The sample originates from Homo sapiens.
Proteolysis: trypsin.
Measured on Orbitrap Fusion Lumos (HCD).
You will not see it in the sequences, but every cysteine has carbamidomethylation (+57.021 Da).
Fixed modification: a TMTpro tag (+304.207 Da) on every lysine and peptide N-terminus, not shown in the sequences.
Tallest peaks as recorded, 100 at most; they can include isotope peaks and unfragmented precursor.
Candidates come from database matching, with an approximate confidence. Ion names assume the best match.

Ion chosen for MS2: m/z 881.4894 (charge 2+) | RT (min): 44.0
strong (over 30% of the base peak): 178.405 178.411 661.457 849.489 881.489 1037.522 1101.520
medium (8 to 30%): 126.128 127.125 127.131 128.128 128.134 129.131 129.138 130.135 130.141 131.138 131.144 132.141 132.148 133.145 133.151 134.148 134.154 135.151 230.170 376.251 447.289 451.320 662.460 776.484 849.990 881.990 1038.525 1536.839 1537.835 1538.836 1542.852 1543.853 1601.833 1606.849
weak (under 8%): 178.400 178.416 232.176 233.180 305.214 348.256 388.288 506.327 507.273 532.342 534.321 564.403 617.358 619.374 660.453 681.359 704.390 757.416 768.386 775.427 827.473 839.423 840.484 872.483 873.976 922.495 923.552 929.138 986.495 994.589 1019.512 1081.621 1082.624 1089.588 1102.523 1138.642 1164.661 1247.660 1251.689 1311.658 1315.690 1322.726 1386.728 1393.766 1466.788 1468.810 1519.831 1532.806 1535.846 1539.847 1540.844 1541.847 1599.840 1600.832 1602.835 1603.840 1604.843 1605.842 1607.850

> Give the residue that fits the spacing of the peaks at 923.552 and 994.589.
Gap 71.037: alanine (A), residue mass 71.037.

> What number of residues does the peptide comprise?
11 residues long.

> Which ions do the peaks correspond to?
m/z 451.320: y(1) +K
m/z 564.403: y(2) +L
m/z 661.457: y(3) +P
m/z 776.484: y(4) +D
m/z 923.552: y(5) +F
m/z 994.589: y(6) +A
m/z 1081.621: y(7) +S
m/z 1315.690: y(9) +SM(+15.99)
m/z 1386.728: y(10) +A
m/z 376.251: b(1) +A
m/z 447.289: b(2) +A
m/z 534.321: b(3) +S
m/z 681.359: b(4) +M(+15.99)
m/z 768.386: b(5) +S
m/z 839.423: b(6) +A
m/z 986.495: b(7) +F
m/z 1101.520: b(8) +D
m/z 1311.658: b(10) +PL
m/z 1164.661: y(8)-CH4SO
m/z 1251.689: y(9)-CH4SO
m/z 1322.726: y(10)-CH4SO
m/z 617.358: b(4)-CH4SO
m/z 704.390: b(5)-CH4SO
m/z 775.427: b(6)-CH4SO
m/z 922.495: b(7)-CH4SO
m/z 1037.522: b(8)-CH4SO
m/z 1247.660: b(10)-CH4SO
m/z 348.256: a(1)
m/z 506.327: a(3)
m/z 849.489: prec-CH4SO++
m/z 872.483: prec-H2O++
m/z 881.489: prec++
m/z 305.214: tag ion
m/z 126.128: tag reporter
m/z 127.125: tag reporter
m/z 127.131: tag reporter
m/z 128.128: tag reporter
m/z 128.134: tag reporter
m/z 129.131: tag reporter
m/z 129.138: tag reporter
m/z 130.135: tag reporter
m/z 130.141: tag reporter
m/z 131.138: tag reporter
m/z 131.144: tag reporter
m/z 132.141: tag reporter
m/z 132.148: tag reporter
m/z 133.145: tag reporter
m/z 133.151: tag reporter
m/z 134.148: tag reporter
m/z 134.154: tag reporter
m/z 135.151: tag reporter
m/z 662.460: y(3) 13C
m/z 849.990: prec-CH4SO++ 13C
m/z 881.990: prec++ 13C
m/z 1038.525: b(8)-CH4SO 13C
m/z 1082.624: y(7) 13C
m/z 1102.523: b(8) 13C

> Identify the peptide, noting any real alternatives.
AASM(+15.99)SAFDPLK - 0.99